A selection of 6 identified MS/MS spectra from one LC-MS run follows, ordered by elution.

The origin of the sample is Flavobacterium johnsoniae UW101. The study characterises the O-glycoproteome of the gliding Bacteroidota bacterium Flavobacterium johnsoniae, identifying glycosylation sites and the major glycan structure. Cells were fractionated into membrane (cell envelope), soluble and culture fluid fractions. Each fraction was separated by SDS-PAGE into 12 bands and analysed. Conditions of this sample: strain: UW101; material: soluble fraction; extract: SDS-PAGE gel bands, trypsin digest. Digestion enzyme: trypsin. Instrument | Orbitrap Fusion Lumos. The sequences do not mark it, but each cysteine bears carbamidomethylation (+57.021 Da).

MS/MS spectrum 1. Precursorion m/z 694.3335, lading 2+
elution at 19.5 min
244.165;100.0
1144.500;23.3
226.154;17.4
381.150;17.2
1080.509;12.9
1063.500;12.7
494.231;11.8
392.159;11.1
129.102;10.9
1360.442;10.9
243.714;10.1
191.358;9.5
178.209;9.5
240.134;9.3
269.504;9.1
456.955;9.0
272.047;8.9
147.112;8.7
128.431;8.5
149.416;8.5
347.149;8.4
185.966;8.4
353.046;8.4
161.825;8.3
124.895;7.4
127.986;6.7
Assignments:
y(1) +K	147.11
y(2) +P	244.17
b(3) +ENH	381.15
b(4) +L	494.23
b(9)	1144.50
y(1)-H2O	129.10
y(2)-H2O	226.15
b(9)-CH4SO	1080.51
Proposed sequence: ENHLM[Oxidation]KPYDPK
Reliability: 90%
Close rivals: none in contention
Elemental formula: C61H94N16O19S
Backbone bonds with an ion: 4 of 10

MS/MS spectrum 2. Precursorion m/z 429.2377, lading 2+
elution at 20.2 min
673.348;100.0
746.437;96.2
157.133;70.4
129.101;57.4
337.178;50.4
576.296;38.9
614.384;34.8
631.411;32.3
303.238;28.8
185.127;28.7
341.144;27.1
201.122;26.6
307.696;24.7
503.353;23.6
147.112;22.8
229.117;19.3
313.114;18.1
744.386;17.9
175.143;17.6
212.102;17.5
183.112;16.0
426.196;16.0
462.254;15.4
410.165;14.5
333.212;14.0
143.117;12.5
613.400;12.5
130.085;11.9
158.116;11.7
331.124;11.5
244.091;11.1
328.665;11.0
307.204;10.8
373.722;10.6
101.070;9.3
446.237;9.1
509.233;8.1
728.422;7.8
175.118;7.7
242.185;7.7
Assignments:
y(1) +K	147.11
y(3) +SV	333.21
y(4) +E	462.25
y(5) +N	576.30
y(6) +P	673.35
y(6)++	337.18
y(7) +A	744.39
b(2) +IA	185.13
y(1)-H2O	129.10
y(1)-NH3	130.09
y(6)-NH3++	328.67
a(2)	157.13
int. NES-H2O	313.11
int. NES	331.12
int. PNE	341.14
Proposed sequence: IAPNESVK
Reliability: 99%
Close rivals: none in contention
Elemental formula: C37H64N10O13
Backbone bonds with an ion: 6 of 7

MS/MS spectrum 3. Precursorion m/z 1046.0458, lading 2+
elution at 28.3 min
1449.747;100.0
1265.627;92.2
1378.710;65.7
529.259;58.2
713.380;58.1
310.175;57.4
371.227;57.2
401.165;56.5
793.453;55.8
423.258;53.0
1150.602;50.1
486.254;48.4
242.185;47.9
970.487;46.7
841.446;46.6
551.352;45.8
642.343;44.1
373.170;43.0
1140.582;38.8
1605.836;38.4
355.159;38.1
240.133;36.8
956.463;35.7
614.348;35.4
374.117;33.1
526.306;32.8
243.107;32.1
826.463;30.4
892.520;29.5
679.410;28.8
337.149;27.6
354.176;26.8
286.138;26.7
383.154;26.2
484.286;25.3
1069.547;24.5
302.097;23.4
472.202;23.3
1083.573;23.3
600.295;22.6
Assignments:
y(2) +YK	310.18
y(3) +L	423.26
y(4) +K	551.35
y(5) +Q	679.41
y(6) +N	793.45
y(7) +V	892.52
y(9) +EE	1150.60
y(10) +D	1265.63
y(11) +I	1378.71
y(12) +A	1449.75
y(14) +GV	1605.84
b(2) +IK	242.19
b(3) +E	371.23
b(4) +D	486.25
b(6) +GV	642.34
b(7) +A	713.38
b(8) +I	826.46
b(11)++ +DEE	600.30
a(6)	614.35
int. NQ	243.11
int. EDG	302.10
int. KED-H2O	355.16
int. KED	373.17
int. DEE	374.12
int. EDGV	401.17
int. EEVN	472.20
int. NQKL	484.29
Proposed sequence: IKEDGVAIDEEVNQKLYK
Reliability: 99%
Close rivals: none in contention
Elemental formula: C92H151N23O32
Backbone bonds with an ion: 13 of 17

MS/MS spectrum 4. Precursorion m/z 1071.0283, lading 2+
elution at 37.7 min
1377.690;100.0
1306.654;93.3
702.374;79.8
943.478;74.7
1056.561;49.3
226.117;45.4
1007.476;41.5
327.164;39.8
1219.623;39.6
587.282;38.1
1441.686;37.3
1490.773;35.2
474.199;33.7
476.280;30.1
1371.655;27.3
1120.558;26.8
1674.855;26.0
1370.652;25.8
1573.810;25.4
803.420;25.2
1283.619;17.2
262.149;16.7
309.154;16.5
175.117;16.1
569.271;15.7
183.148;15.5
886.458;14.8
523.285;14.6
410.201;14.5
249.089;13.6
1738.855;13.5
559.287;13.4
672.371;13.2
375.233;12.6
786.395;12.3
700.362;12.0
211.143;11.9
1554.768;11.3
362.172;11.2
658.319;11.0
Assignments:
y(1) +R	175.12
y(2) +S	262.15
y(3) +L	375.23
y(4) +T	476.28
y(6) +PE	702.37
y(7) +T	803.42
y(9) +GM[Oxidation]	1007.48
y(10) +L	1120.56
y(11) +Y	1283.62
y(12) +S	1370.65
y(13) +A	1441.69
y(14) +I	1554.77
b(2) +IP	211.14
b(5) +QTM[Oxidation]	587.28
b(6) +I	700.36
y(7)-NH3	786.40
y(8)-CH4SO	886.46
y(9)-CH4SO	943.48
y(10)-CH4SO	1056.56
y(11)-CH4SO	1219.62
y(12)-CH4SO	1306.65
y(13)-CH4SO	1377.69
y(14)-CH4SO	1490.77
y(16)-CH4SO	1738.86
b(5)-CH4SO	523.29
b(5)-H2O	569.27
a(2)	183.15
a(5)	559.29
a(6)	672.37
int. PQT-H2O	309.15
int. PQT	327.16
int. TM[Oxidation]I	362.17
int. PQTM[Oxidation]	474.20
int. PQTM[Oxidation]IA	658.32
y(12) isotope	1371.66
Proposed sequence: IPQTM[Oxidation]IASYLGM[Oxidation]TPETLSR
Reliability: 99%
Close rivals: none in contention
Elemental formula: C92H153N23O31S2
Backbone bonds with an ion: 13 of 18

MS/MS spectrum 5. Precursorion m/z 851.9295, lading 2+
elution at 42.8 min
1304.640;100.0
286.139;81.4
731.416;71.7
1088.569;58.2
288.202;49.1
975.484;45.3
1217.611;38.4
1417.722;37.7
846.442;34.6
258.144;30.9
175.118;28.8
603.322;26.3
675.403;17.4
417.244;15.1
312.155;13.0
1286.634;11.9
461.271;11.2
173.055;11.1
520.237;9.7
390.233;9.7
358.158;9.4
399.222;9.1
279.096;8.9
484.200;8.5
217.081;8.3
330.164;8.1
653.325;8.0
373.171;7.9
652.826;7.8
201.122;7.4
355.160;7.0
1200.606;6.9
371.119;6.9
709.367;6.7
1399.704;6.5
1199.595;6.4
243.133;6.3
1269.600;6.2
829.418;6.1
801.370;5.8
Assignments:
y(1) +R	175.12
y(2) +L	288.20
y(3) +E	417.24
y(4) +W	603.32
y(5) +K	731.42
y(6) +D	846.44
y(7) +E	975.48
y(8) +L	1088.57
y(9) +E	1217.61
y(10) +S	1304.64
y(10)++	652.83
y(11) +L	1417.72
y(11)++	709.37
b(2) +DG	173.06
b(3) +I	286.14
b(4) +L	399.22
y(6)-NH3	829.42
y(9)-H2O	1199.60
y(11)-H2O	1399.70
b(11)-NH3	1269.60
a(3)	258.14
int. LS	201.12
int. SE	217.08
int. EL	243.13
int. LSE-H2O	312.16
int. LSE	330.16
int. EDK-H2O	355.16
int. LED	358.16
int. EDK	373.17
y(10)++ isotope	653.33
y(9)-H2O isotope	1200.61
Proposed sequence: DGILSELEDKWELR
Reliability: 99%
Close rivals: none in contention
Elemental formula: C75H119N19O26
Backbone bonds with an ion: 12 of 13

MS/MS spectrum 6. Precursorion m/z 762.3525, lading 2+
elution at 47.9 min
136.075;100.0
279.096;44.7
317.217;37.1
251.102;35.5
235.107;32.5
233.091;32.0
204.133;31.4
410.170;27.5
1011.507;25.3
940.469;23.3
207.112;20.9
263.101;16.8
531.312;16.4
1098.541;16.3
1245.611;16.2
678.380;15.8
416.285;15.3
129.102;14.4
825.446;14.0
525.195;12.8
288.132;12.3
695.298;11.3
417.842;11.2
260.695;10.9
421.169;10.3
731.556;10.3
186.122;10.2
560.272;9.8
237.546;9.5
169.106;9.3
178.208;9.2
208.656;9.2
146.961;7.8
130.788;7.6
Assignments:
y(2) +GK	204.13
y(3) +L	317.22
y(4) +V	416.29
y(5) +D	531.31
y(6) +F	678.38
y(7) +F	825.45
y(8) +D	940.47
y(9) +A	1011.51
y(10) +S	1098.54
y(11) +F	1245.61
b(2) +YD	279.10
y(1)-H2O	129.10
y(2)-H2O	186.12
a(2)	251.10
int. FS-CO	207.11
int. FS	235.11
int. DF	263.10
int. DFF	410.17
int. DFSA	421.17
int. DFFD	525.20
immonium Y	136.08
Proposed sequence: YDFSADFFDVLGK
Reliability: 99%
Close rivals: none in contention
Elemental formula: C73H98N14O22
Backbone bonds with an ion: 10 of 12